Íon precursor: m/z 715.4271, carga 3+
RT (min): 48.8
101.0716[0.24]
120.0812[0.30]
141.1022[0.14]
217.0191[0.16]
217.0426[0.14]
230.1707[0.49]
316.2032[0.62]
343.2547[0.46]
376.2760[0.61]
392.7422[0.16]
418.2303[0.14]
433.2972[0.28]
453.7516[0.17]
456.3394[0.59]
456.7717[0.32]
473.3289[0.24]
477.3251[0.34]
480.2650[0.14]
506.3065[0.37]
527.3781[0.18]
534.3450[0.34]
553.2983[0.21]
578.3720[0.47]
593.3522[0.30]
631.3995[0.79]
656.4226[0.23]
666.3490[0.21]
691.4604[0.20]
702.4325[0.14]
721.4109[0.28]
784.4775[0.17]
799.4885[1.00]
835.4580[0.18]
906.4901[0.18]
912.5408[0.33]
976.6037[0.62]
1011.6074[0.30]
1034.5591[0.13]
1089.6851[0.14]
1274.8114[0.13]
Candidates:
  [+229.1629]-AILEQQVLAEELTTK[+229.1629] (0.98)
Mods: a TMT 6/10/11-plex tag on the N-terminus and a TMT 6/10/11-plex tag on K15; Elemental formula: C90[13C]8H168N20[15N]2O30; Mass error: +4.1 ppm; Share of listed intensity explained: 29%; Backbone bonds with an ion: 9 of 14; Organism: Rattus norvegicus; Observed mass: 2143.259 Da; Residues whose order the peaks leave open: A1-L3, L8-E11
Peak labels:
m/z 101.0716: imm(Q)
m/z 230.1707: cleaved tag
m/z 376.2760: y1
m/z 477.3251: y2
m/z 527.3781: b3
m/z 578.3720: y3
m/z 656.4226: b4
m/z 691.4604: y4
m/z 784.4775: b5
m/z 912.5408: b6
m/z 1011.6074: b7
Probable second peptide in the scan: [+229.1629]-YSIQNAQAAFC[+57.0215]FSETIPAPTGK[+229.1629], charge 4, m/z 715.63; its peaks: y2 433.2972, b2 480.2650, y3 534.3450, b3 593.3522, y4 631.3995, y5 702.4325, b4 721.4109, y6 799.4885, b5 835.4580, b6 906.4901

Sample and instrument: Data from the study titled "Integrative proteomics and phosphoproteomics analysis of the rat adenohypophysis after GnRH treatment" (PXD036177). The material is from Rattus norvegicus. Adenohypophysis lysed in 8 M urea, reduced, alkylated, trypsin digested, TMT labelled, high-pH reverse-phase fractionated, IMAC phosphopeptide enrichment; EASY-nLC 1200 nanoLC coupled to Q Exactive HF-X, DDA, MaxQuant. Sample details: material: adenohypophysis; multiplexed conditions: negative control and GnRH (gonadorelin) treated. enzyme=trypsin. Fragmentation technique: HCD.